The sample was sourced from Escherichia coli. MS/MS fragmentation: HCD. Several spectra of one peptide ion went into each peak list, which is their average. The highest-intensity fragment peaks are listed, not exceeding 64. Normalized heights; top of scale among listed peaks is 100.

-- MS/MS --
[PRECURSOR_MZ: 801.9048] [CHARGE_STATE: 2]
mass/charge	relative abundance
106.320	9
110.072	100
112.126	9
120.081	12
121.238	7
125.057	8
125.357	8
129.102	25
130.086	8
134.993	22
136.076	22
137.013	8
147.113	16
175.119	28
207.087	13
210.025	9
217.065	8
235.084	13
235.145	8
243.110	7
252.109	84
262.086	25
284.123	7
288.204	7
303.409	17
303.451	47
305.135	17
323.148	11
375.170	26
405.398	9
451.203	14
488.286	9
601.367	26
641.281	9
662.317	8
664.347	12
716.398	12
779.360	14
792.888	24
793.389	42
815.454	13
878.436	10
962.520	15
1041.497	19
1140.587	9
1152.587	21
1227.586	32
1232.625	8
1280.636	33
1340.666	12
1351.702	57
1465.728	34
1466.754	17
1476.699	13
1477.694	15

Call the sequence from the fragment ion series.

Charge 2+ and m/z 801.9048 put the neutral mass of the precursor at 1601.795 Da.

For the y series, read from the C-terminus and start from water plus a proton (19.018):
y1 175.119: +156.101 = R
y(n) 488.286: +313.167 = a gap, not read here
y(n) 601.367: +113.081 = L/I
y(n) 716.398: +115.031 = D
y(n) 815.454: +99.056 = V
y(n) 962.520: +147.066 = F
y(n) 1152.587: +190.067 = W(+3.99)
y(n) 1280.636: +128.049 = perhaps Q, or A + G (order unknown)
y(n) 1465.728: +185.092 = perhaps A + N, or G + Q (order unknown)
From the final y ion to the whole peptide (MH+): 137.07 = H

The b series is read from the N-terminus and starts from a proton (1.007):
b2 252.109: +251.102 = perhaps H + N (order unknown)
b3 323.148: +71.039 = A
b(n) 451.203: +128.055 = perhaps Q, or A + G (order unknown)
b(n) 641.281: +190.078 = W(+3.99)

From b 252.109, y 1465.728 and the neutral mass: 114.03 = N

Putting the steps together: HNA<gap 128.055>W[+3.9949]FVDL<gap 313.167>R. This is not a full sequence. L = Leu or Ile.

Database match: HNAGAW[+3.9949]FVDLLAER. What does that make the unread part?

128.055: GA, 128.059 by calculation
313.167: LAE, 313.164 by calculation
Calculated mass 1601.795 Da; observed 1601.795 Da.

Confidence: firm, 99%
Fragment annotation: y1 = 175.119, y4 = 488.286, y5 = 601.367, y6 = 716.398, y7 = 815.454, y8 = 962.520, y9 = 1152.587, y11 = 1280.636, y12 = 1351.702, y13 = 1465.728, b2 = 252.109, b3 = 323.148, b5 = 451.203, b6 = 641.281, b2-17 = 235.084, b3-18 = 305.135, parent-18^2 = 792.888, parent-17^2 = 793.389, NAG internal = 243.110, imm(H) = 110.072, imm(F) = 120.081, y13 iso1 = 1466.754